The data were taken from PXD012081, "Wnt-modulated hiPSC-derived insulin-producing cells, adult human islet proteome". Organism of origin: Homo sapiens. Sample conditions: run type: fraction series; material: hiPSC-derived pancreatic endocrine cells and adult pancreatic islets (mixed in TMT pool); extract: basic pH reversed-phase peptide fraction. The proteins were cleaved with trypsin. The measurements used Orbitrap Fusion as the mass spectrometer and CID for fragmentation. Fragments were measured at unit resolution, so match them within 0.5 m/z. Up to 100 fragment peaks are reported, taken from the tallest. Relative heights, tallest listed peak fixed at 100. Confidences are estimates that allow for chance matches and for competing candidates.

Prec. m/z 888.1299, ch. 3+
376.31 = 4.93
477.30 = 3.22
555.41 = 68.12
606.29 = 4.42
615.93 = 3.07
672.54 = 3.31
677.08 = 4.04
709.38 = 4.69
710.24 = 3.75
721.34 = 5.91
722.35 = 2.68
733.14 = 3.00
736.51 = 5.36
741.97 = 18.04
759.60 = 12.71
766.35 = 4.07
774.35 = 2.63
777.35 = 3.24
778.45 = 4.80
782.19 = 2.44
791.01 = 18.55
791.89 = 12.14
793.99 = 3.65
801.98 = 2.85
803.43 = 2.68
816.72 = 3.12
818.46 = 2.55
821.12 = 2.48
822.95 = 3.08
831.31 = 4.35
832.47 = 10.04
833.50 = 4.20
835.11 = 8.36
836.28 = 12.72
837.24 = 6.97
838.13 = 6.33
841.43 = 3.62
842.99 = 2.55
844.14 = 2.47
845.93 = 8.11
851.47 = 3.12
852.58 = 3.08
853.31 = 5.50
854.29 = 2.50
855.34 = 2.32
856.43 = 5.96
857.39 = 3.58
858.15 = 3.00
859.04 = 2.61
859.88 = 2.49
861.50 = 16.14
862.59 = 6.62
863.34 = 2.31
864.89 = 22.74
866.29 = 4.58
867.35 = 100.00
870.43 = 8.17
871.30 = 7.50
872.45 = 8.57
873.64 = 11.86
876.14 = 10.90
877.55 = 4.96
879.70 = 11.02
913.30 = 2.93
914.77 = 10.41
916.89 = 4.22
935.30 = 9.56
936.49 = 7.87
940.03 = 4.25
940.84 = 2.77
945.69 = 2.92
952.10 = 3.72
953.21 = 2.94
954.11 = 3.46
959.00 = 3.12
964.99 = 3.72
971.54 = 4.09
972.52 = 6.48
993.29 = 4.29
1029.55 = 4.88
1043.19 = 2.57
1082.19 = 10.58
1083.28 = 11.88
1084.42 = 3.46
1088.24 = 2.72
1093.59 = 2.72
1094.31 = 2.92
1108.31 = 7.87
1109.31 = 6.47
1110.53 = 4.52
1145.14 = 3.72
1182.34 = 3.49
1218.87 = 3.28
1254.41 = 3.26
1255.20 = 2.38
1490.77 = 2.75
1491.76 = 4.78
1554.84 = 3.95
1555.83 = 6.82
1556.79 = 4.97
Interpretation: [TMT6plex]-K[TMT6plex]FMQDPM[Oxidation]EVFVDDETK[TMT6plex]
How sure: probable, 95%
Lower-ranked matches: n/a
Mods: a TMT 6/10/11-plex tag on the N-terminus, a TMT 6/10/11-plex tag on K1, oxidation on M7 and a TMT 6/10/11-plex tag on K16
Elemental formula: C110[13C]12H191N22[15N]3O36S2
Calculated mass: 2661.3639 Da
Intensity explained: 17%
Bonds covered: 7 of 15
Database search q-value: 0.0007
Source protein: ATP-dependent RNA helicase DDX39A (DDX39A, O00148)
Measured neutral mass: 2661.368 Da
Residues whose order the peaks leave open: K1-Q4, P6-V9, E14-K16
Fragment matches: {"606.29": "y3", "721.34": "y4", "722.35": "y4 13C", "791.01": "b9²⁺", "835.11": "y12²⁺", "836.28": "y5", "837.24": "y5 13C", "864.89": "b10²⁺", "935.30": "y6", "993.29": "b4", "1082.19": "y7", "1108.31": "b5", "1109.31": "b5 13C"}